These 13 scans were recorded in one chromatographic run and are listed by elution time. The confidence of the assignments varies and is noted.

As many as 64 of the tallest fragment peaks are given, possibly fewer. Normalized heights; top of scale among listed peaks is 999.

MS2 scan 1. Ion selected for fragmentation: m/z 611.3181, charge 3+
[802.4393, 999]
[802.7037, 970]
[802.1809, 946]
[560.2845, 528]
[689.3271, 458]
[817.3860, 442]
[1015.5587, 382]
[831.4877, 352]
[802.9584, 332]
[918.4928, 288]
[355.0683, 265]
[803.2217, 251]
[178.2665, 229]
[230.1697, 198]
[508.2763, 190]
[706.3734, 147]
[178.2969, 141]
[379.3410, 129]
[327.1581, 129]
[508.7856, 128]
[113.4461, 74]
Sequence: [TMT6plex]-NSEEQPSGGTTVLQR, probability 90%
Molecular formula: C72[13C]4H127N22[15N]O29; Bond coverage: 4 of 14; Precursor neutral mass: 1830.932 Da
Fragment matches: 230.1697 intact tag | 508.2763 y10 2+ | 560.2845 b3 | 689.3271 b4 | 817.3860 b5 | 918.4928 y9 | 1015.5587 y10

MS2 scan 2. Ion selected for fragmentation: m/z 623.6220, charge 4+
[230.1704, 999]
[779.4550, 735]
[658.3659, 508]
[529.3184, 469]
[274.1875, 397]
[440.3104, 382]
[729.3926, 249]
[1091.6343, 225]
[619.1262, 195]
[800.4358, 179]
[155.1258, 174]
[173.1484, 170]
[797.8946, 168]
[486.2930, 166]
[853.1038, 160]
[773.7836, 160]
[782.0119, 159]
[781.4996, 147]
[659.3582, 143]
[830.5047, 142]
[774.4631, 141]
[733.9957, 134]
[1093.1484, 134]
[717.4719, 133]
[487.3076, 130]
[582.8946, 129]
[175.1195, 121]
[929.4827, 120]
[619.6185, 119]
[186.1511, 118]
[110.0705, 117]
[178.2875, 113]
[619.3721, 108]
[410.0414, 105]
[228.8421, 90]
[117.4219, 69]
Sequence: [TMT6plex]-AK[Succinyl]EAAEQDVEK[TMT6plex]K[TMT6plex]K[TMT6plex] via the M+1 peak, probability 90%
Molecular formula: C98[13C]16H192N22[15N]4O34; Bond coverage: 7 of 12; Precursor neutral mass: 2490.459 Da (M+1 peak)
Fragment matches: 230.1704 intact tag | 440.3104 y5 3+ | 529.3184 b2 | 658.3659 b3 | 717.4719 y6 2+ | 729.3926 b4 | 781.4996 y7 2+ | 800.4358 b5 | 929.4827 b6

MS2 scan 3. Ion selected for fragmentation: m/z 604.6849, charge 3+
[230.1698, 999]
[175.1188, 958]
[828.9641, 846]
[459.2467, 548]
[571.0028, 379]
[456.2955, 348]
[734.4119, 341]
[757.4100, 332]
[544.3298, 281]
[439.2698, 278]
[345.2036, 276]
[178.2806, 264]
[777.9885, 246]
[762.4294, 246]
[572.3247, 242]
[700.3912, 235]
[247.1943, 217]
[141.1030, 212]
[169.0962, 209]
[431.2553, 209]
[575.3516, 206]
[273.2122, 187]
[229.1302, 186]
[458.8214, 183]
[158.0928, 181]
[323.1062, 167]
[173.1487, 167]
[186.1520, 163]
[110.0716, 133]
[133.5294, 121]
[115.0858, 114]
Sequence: [TMT6plex]-DNIQGITK[Succinyl]PAIRR via the M+1 peak, probability 90%
Molecular formula: C75[13C]4H136N23[15N]O24; Bond coverage: 6 of 12; Precursor neutral mass: 1811.033 Da (M+1 peak)
Fragment matches: 158.0928 y1-NH3 | 175.1188 y1 | 345.2036 b1 | 431.2553 a2 | 459.2467 b2 | 544.3298 a3 | 572.3247 b3 | 700.3912 b4 | 757.4100 b5

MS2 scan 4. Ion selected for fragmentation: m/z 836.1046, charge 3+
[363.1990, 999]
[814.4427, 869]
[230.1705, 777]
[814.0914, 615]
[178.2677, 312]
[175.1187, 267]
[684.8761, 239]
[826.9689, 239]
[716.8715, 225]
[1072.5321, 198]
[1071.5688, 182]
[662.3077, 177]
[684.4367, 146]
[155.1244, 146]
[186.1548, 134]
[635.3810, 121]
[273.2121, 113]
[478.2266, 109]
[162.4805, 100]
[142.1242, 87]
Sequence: [TMT6plex]-SGM[Oxidation]K[Succinyl]IGRIEDVTPIPSDSTR via the M+2 peak, probability 40%
Precursor neutral mass: 2505.292 Da (M+2 peak)
Fragment matches: 175.1187 y1 | 230.1705 intact tag | 363.1990 y3 | 478.2266 y4 | 662.3077 y6 | 716.8715 b10 2+ | 1071.5688 b17 2+

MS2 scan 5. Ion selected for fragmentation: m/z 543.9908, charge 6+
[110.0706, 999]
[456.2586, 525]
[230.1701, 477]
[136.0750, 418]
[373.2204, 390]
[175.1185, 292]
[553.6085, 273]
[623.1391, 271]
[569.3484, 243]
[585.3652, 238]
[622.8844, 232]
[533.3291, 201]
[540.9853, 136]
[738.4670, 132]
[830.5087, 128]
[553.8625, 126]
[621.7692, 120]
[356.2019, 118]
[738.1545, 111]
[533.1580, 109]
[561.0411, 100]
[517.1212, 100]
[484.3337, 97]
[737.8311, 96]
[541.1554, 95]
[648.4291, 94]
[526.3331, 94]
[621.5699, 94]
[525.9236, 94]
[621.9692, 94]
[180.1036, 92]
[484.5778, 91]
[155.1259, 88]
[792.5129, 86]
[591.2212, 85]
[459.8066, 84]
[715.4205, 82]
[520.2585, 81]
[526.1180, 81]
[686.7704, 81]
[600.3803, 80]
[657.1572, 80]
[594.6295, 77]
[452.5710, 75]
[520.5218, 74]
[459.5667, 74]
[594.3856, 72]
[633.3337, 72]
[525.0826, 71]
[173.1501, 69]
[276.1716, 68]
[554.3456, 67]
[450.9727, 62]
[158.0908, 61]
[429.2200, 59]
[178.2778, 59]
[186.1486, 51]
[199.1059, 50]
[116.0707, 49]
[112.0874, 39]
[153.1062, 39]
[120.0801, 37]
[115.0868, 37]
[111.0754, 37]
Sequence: [TMT6plex]-SK[TMT6plex]IK[TMT6plex]SFVK[TMT6plex]VYNYNHLM[Oxidation]PTR via the M+1 peak, probability 45%
Precursor neutral mass: 3257.901 Da (M+1 peak)
Fragment matches: 110.0706 imm(H) | 111.0754 imm(H) isotope | 112.0874 imm(R-NH3) | 120.0801 imm(F) | 136.0750 imm(Y) | 158.0908 y1-NH3 | 175.1185 y1 | 230.1701 intact tag | 276.1716 y2 | 373.2204 y3 | 456.2586 y4-CH4SO | 520.2585 y4 | 533.1580 parent-CH4SO 6+ | 533.3291 parent-CH4SO 6+ isotope | 540.9853 parent-NH3 6+ | 541.1554 parent-NH3 6+ isotope | 633.3337 y5

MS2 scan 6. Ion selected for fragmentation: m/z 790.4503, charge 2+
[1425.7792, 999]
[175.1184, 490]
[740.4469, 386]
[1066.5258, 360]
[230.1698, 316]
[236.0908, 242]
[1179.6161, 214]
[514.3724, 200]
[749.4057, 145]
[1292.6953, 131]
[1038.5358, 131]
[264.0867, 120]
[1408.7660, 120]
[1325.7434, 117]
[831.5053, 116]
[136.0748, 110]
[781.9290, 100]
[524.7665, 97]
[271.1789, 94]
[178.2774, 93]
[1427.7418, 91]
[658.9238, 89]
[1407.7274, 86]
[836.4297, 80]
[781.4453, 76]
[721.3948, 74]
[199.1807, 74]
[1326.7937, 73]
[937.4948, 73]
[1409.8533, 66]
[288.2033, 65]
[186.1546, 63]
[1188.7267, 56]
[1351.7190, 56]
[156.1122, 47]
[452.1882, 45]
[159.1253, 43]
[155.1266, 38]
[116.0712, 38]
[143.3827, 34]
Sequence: [TMT6plex]-YQK[Succinyl]STELLIR, probability 90%
Molecular formula: C68[13C]4H119N16[15N]O22; Bond coverage: 7 of 9; Precursor neutral mass: 1578.886 Da
Fragment matches: 136.0748 imm(Y) | 175.1184 y1 | 230.1698 intact tag | 271.1789 y2-NH3 | 288.2033 y2 | 514.3724 y4 | 524.7665 b6-H2O 2+ | 749.4057 b3 | 781.4453 parent-H2O 2+ | 781.9290 parent-NH3 2+ | 831.5053 y7 | 836.4297 b4 | 937.4948 b5 | 1038.5358 a6 | 1066.5258 b6 | 1179.6161 b7 | 1292.6953 b8

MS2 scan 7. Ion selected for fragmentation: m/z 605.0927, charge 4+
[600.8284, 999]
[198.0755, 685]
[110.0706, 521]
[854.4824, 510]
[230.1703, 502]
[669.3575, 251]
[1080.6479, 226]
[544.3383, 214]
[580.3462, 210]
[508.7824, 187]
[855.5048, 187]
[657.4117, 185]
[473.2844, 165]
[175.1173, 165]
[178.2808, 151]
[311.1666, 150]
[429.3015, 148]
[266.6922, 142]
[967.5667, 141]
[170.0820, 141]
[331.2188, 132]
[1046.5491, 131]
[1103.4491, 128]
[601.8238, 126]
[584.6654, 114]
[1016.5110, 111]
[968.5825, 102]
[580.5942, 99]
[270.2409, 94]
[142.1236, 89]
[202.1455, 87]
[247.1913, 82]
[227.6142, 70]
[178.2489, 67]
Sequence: [TMT6plex]-PLAK[Succinyl]DLLHPSPEEEK[TMT6plex]R, probability 90%
Molecular formula: C102[13C]8H179N25[15N]2O33; Bond coverage: 8 of 15; Precursor neutral mass: 2416.342 Da
Fragment matches: 110.0706 imm(H) | 175.1173 y1 | 230.1703 intact tag | 266.6922 y2 2+ | 331.2188 y3 2+ | 508.7824 y6 2+ | 600.8284 y8 2+ | 669.3575 y9 2+ | 854.4824 b5 | 967.5667 b6 | 1080.6479 b7

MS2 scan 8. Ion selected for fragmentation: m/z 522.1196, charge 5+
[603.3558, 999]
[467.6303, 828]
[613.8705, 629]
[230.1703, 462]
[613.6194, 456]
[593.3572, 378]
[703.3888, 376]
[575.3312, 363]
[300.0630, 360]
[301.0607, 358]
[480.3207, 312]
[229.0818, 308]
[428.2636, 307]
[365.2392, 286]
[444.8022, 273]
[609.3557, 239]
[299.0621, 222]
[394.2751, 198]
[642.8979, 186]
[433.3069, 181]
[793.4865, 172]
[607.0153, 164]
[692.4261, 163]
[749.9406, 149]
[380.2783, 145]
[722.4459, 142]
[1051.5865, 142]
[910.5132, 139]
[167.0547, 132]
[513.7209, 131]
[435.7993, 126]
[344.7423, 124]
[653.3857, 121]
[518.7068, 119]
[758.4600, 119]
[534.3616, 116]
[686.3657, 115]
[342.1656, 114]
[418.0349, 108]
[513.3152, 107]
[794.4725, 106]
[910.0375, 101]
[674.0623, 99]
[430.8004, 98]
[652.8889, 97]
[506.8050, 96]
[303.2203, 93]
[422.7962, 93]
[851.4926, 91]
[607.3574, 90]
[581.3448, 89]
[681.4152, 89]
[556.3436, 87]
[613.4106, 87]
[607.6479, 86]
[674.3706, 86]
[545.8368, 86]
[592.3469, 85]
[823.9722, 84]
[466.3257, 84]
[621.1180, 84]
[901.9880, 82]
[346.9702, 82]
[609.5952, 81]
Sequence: [TMT6plex]-AK[TMT6plex]AK[TMT6plex]SRSSRAGLQFPVGR via the M+3 peak, probability 55%
Precursor neutral mass: 2605.562 Da (M+3 peak)
Fragment matches: 230.1703 intact tag | 428.2636 y4 | 575.3312 y5 | 686.3657 y6-NH3 | 703.3888 y6 | 758.4600 b15 3+

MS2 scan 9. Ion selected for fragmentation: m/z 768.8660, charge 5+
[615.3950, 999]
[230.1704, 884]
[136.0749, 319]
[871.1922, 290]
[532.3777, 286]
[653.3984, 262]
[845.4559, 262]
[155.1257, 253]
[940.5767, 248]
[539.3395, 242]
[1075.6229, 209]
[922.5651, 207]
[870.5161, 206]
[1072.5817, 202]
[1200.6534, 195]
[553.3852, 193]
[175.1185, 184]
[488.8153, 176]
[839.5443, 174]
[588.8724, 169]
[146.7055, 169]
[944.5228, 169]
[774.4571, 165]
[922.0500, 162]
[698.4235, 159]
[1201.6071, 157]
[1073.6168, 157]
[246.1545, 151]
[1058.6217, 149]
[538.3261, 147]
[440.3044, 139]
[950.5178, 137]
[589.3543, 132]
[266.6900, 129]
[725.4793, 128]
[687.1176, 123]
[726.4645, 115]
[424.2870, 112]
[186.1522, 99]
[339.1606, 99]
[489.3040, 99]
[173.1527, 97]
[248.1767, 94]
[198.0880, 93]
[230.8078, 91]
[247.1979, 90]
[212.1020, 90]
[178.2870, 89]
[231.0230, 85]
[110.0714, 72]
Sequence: [TMT6plex]-K[TMT6plex]FLETVELQISLK[TMT6plex]NYDPQK[TMT6plex]DK[TMT6plex]R via the M+2 peak, probability 90%
Molecular formula: C161[13C]20H298N37[15N]5O47; Bond coverage: 8 of 21; Precursor neutral mass: 3839.294 Da (M+2 peak)
Fragment matches: 136.0749 imm(Y) | 175.1185 y1 | 230.1704 intact tag | 266.6900 y2 2+ | 424.2870 b3 2+ | 488.8153 b4 2+ | 532.3777 y2 | 539.3395 b5 2+ | 588.8724 b6 2+ | 615.3950 y6 2+ | 653.3984 b7 2+ | 870.5161 b16 3+ | 922.0500 b12-NH3 2+

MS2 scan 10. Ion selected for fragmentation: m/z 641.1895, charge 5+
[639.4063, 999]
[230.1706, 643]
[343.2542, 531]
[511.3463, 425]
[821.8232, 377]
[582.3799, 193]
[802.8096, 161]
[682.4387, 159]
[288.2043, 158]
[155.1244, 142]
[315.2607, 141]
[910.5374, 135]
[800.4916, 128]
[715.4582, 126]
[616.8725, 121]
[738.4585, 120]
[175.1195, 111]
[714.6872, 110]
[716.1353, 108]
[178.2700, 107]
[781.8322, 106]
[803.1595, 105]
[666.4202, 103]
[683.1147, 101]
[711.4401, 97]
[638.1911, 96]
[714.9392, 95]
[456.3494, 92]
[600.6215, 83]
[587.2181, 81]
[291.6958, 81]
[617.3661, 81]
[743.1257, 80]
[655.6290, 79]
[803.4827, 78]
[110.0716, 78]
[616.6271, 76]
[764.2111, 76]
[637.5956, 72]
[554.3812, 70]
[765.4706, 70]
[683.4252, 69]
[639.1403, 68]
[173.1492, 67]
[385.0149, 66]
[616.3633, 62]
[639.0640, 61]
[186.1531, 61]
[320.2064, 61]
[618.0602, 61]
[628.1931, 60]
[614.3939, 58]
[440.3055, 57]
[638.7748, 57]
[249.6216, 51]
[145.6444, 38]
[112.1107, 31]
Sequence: [TMT6plex]-LPAAGVGDMVM[Oxidation]ATVK[TMT6plex]K[TMT6plex]GK[TMT6plex]PELR via the M+1 peak, probability 45%; or [TMT6plex]-LPAAGVGDM[Oxidation]VMATVK[TMT6plex]K[TMT6plex]GK[TMT6plex]PELR via the M+1 peak, probability 45%
The site of the modification is ambiguous.
Precursor neutral mass: 3200.911 Da (M+1 peak)
Fragment matches, assuming the first: 175.1195 y1 | 230.1706 intact tag | 288.2043 y2 | 315.2607 a1 | 343.2542 b1 | 440.3055 b2 | 511.3463 b3 | 582.3799 b4 | 628.1931 parent-CH4SO 5+ | 639.4063 b5 | 738.4585 b6 | 802.8096 y15 3+ | 821.8232 y16 3+ | 910.5374 b8

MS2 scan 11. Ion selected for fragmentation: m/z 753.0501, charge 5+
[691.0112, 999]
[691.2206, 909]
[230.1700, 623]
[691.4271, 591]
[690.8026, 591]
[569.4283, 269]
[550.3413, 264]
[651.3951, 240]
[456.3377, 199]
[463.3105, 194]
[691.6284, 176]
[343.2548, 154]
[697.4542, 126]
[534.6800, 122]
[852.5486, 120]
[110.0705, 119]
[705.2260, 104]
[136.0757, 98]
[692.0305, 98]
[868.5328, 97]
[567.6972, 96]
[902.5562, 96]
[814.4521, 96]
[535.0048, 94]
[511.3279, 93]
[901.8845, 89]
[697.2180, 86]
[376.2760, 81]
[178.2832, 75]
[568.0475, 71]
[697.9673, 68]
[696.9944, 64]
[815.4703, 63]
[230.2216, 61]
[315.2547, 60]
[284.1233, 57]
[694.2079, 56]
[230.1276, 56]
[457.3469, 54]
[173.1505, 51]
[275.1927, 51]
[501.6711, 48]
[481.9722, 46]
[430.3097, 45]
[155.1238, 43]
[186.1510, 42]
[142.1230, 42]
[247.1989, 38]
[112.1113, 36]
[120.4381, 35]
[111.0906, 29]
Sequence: [TMT6plex]-LLPGELAK[TMT6plex]HAVSEGTK[TMT6plex]AVTK[TMT6plex]YTSSK[TMT6plex], probability 90%
Molecular formula: C156[13C]20H295N36[15N]5O47; Bond coverage: 9 of 24; Precursor neutral mass: 3760.214 Da; Termini: one end was not made by the enzyme
Fragment matches: 110.0705 imm(H) | 136.0757 imm(Y) | 230.1700 intact tag | 284.1233 internal PGE | 315.2547 a1 | 343.2548 b1 | 376.2760 y1 | 456.3377 b2 | 463.3105 y2 | 550.3413 y3 | 651.3951 y4 | 814.4521 y5 | 852.5486 b6 | 902.5562 b13 2+

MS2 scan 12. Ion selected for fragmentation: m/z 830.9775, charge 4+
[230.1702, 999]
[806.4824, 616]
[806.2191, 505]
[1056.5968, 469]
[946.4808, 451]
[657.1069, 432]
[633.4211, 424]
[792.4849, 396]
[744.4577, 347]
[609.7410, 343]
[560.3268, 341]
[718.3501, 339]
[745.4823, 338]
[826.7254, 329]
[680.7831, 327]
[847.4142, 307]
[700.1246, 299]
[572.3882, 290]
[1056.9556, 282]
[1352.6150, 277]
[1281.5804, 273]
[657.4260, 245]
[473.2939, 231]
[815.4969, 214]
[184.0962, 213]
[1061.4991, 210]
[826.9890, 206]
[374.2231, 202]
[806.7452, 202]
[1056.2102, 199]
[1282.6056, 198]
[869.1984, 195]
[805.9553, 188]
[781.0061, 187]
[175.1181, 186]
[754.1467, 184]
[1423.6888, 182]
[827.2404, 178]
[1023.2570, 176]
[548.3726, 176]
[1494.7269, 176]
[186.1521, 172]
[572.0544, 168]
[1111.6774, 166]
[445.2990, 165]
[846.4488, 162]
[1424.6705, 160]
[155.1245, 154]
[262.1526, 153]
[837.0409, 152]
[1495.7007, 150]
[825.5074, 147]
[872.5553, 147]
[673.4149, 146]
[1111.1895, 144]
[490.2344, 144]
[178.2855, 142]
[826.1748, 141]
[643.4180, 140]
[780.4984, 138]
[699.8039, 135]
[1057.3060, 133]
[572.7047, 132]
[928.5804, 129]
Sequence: [TMT6plex]-SGVSLAALK[TMT6plex]K[TMT6plex]ALAAAGYDVEK[Succinyl]NNSR, probability 90%
Molecular formula: C137[13C]12H249N36[15N]3O45; Bond coverage: 21 of 24; Precursor neutral mass: 3319.881 Da
Fragment matches: 175.1181 y1 | 230.1702 intact tag | 262.1526 y2 | 374.2231 b2 | 445.2990 a3 | 473.2939 b3 | 490.2344 y4 | 548.3726 b10 3+ | 560.3268 b4 | 572.0544 b11 3+ | 572.3882 b11 3+ isotope | 609.7410 b12 3+ | 633.4211 b13 3+ | 643.4180 b9 2+ | 657.1069 b14 3+ | 673.4149 b5 | 680.7831 b15 3+ | 718.3501 y5 | 744.4577 b6 | 754.1467 b17 3+ | 792.4849 b18 3+ | 815.4969 b7 | 825.5074 b19 3+ | 826.7254 parent-NH3 4+ | 928.5804 b8 | 946.4808 y7 | 1061.4991 y8 | 1281.5804 y10 | 1352.6150 y11

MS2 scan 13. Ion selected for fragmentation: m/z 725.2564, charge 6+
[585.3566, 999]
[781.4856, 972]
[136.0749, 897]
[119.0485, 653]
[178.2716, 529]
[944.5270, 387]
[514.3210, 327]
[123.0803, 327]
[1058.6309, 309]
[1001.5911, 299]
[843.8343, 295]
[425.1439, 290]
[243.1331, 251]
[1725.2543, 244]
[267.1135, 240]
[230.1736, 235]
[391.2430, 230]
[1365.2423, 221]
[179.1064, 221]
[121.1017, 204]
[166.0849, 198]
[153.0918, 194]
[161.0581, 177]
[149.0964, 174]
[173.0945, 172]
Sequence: [TMT6plex]-VGAGAPVYLAAVLEYLTAEILELAGNAARDNK[TMT6plex]K[TMT6plex]TR via the M+1 peak, probability 60%
Precursor neutral mass: 4345.495 Da (M+1 peak)
Fragment matches: 136.0749 imm(Y) | 173.0945 internal TA | 230.1736 intact tag | 514.3210 b4 | 585.3566 b5 | 781.4856 b7 | 843.8343 y19 3+ | 944.5270 b8 | 1001.5911 y14 2+

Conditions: Species listed for the study: Homo sapiens and Rattus norvegicus. Protease for the digest: Arg-C. Measured on Orbitrap Fusion Lumos (HCD).